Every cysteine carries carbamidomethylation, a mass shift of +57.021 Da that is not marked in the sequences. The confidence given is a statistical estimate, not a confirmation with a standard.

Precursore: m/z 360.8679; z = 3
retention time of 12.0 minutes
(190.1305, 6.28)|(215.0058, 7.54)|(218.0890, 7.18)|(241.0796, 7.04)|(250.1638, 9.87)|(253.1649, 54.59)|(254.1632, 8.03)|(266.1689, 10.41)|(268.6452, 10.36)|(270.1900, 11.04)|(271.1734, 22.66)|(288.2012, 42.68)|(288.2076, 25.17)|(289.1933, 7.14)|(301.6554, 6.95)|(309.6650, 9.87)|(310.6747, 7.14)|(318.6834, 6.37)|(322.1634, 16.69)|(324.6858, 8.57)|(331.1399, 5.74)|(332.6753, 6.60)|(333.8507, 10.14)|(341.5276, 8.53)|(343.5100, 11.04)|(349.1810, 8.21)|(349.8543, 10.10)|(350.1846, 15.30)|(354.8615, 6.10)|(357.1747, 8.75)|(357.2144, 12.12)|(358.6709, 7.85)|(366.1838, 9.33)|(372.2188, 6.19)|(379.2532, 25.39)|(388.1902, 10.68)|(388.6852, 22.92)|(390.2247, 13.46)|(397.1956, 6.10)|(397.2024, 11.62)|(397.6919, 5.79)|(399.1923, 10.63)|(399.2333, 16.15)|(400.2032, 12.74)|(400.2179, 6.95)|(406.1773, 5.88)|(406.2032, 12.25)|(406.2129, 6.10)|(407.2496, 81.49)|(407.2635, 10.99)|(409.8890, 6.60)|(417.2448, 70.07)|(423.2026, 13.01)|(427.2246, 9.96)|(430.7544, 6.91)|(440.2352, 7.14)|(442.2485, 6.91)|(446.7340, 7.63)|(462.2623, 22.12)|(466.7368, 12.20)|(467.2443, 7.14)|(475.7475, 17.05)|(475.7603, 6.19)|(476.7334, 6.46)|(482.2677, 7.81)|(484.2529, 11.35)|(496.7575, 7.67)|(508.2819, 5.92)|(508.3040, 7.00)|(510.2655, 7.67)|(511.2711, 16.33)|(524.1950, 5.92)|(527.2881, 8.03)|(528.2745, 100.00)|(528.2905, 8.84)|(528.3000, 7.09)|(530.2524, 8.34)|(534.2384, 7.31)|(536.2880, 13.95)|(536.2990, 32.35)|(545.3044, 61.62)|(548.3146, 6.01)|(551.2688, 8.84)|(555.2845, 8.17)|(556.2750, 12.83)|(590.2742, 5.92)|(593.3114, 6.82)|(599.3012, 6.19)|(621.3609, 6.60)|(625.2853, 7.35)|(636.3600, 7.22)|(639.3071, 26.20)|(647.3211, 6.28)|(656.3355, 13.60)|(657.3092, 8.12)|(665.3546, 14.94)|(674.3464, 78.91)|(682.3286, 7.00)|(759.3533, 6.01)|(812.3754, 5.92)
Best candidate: LRHEQELR [0.99]
Share of listed intensity explained: 54%; Backbone bonds with an ion: 6 of 7; Taxon: Candidatus Lokiarchaeum; Neutral mass: 1079.582 Da; Residues whose order the peaks leave open: L7-R8
Matched peaks:
  253.1649 b2-NH3
  270.1900 b2
  271.1734 y2-NH3
  288.2012 y2
  332.6753 b5++
  354.8615 precursor-H2O+++
  379.2532 a3
  388.1902 b6-H2O++
  388.6852 b6-NH3++
  390.2247 b3-NH3
  397.2024 b6++
  397.6919 y6-NH3++
  399.2333 y3-H2O
  400.2179 y3-NH3
  406.2032 y6++
  407.2496 b3
  417.2448 y3
  475.7475 y7-NH3++
  484.2529 y7++
  527.2881 y4-H2O
  528.2745 y4-NH3
  536.2990 b4
  545.3044 y4
  551.2688 RHEQ internal
  647.3211 b5-NH3
  656.3355 y5-H2O
  657.3092 y5-NH3
  674.3464 y5

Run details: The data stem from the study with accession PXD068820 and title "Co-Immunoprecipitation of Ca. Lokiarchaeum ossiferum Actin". The specimen is from Candidatus Lokiarchaeum ossiferum. Sample conditions: material: formaldehyde-crosslinked cell lysate; treatment: anti-Lokiactin antibody pull-down; extract: immunoprecipitation, on-bead digest. For digestion, trypsin was used. MS/MS acquired on timsTOF HT.